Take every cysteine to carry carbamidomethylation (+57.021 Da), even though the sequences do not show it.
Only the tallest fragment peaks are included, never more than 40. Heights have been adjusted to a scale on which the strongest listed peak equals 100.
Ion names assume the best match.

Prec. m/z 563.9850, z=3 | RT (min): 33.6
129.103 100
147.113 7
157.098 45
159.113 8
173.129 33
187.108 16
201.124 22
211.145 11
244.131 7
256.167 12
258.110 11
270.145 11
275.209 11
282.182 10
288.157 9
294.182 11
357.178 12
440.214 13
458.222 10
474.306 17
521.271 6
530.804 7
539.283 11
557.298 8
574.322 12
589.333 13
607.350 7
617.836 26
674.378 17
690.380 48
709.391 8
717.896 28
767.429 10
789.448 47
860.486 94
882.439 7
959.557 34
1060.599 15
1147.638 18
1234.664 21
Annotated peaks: y1 = 147.11 | y2 = 275.21 | y4 = 474.31 | y5 = 589.33 | y6 = 690.38 | y7 = 789.45 | y8 = 860.49 | y9 = 959.56 | y10 = 1060.60 | y10++ = 530.80 | y11 = 1147.64 | y11++ = 574.32 | y12 = 1234.66 | y12++ = 617.84 | y13++ = 674.38 | y14++ = 717.90 | y15++ = 767.43 | b2 = 157.10 | b3 = 256.17 | a2 = 129.10 | int VS-CO = 159.11 | int SL-CO = 173.13 | int VS = 187.11 | int SL = 201.12 | int SLS-H2O = 270.15 | int SLS = 288.16
Candidate peptides: {"GVVSLSSTVAVTDAQKK": "high"}
Intensity explained: 84%
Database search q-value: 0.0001
From protein: BON domain-containing protein (PSPTO_4484, Q87WQ9)
Neutral mass: 1688.933 Da
Order not shown by the fragments: G1-V2, A14-Q15

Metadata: Conditions of this sample: organism: Arabidopsis thaliana; strain: Columbia; material: submerged culture medium; genotype: wild type; medium: B5 liquid medium with 1% sucrose; extract: Lys-C/trypsin digest. Proteins were digested with trypsin. The peptide ions were fragmented by HCD; the mass spectrometer was Q Exactive.